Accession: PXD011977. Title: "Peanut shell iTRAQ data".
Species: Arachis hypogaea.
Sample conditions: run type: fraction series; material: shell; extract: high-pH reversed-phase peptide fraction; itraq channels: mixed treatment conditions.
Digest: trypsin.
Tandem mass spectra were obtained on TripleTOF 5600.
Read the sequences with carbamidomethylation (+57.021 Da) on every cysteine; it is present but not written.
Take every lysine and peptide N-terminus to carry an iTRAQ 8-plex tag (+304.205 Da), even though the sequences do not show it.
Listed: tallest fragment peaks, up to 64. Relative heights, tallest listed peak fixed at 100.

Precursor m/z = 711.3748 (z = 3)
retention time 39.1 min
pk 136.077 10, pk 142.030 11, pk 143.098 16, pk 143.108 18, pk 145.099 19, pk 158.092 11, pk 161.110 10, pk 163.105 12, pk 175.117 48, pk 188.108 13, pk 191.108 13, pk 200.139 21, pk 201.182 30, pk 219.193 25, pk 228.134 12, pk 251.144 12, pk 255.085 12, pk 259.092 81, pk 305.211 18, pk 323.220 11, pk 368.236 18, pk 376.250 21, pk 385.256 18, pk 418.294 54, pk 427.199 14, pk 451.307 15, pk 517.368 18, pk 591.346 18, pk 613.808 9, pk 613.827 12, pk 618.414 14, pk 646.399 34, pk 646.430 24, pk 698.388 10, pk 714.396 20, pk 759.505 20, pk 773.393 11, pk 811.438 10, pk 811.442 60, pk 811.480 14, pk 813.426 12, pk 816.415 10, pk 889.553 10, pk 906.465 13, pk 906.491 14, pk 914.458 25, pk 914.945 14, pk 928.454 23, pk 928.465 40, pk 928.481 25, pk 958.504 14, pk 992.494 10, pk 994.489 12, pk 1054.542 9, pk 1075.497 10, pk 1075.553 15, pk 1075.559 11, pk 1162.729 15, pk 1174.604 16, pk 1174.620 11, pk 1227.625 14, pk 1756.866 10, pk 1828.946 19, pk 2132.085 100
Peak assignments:
158.092,y1-NH3+
175.117,y1+
305.211,whole tag
376.250,b1+
385.256,y3+
591.346,b3+
714.396,y6+
811.442,y7+
928.465,b6+
958.504,y8+
1174.604,b8+
1756.866,y15+
Likeliest peptide: ATNISDFVFPSNQPLR and a sodium ion in place of a proton (+21.982 Da), position not fixed by the fragments
Estimated confidence: 90%